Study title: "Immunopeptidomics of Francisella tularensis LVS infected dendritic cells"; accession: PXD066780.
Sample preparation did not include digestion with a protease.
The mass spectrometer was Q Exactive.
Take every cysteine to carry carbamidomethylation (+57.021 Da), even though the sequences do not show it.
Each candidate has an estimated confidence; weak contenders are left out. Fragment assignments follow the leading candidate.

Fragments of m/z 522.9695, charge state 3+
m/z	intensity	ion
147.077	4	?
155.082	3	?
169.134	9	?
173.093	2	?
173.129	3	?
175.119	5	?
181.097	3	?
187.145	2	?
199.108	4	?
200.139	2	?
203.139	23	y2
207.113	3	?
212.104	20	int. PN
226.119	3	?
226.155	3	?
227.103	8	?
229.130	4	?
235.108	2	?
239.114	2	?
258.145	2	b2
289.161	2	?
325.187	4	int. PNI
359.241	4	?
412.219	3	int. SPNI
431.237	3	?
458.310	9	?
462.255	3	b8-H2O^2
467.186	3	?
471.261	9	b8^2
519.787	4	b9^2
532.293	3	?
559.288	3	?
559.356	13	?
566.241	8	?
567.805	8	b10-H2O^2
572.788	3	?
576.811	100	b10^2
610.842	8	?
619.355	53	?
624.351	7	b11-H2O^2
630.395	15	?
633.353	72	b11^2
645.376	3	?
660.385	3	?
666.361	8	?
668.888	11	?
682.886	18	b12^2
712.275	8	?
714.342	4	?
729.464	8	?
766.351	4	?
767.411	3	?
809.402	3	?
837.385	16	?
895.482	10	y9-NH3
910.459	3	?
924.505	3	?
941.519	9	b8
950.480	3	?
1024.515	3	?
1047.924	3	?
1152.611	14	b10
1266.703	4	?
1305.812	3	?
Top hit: KELQRQASPNIVIA
Estimated confidence: 0.90
Close rivals: none
PTMs: none
Theoretical neutral mass: 1565.8889 Da
Error: -1.4 ppm
Explained intensity: 52%
Cleavages seen: 6 of 13
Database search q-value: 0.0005
Measured neutral mass: 1565.887 Da
Order taken from the database: K1-E2, L3-S8, I13-A14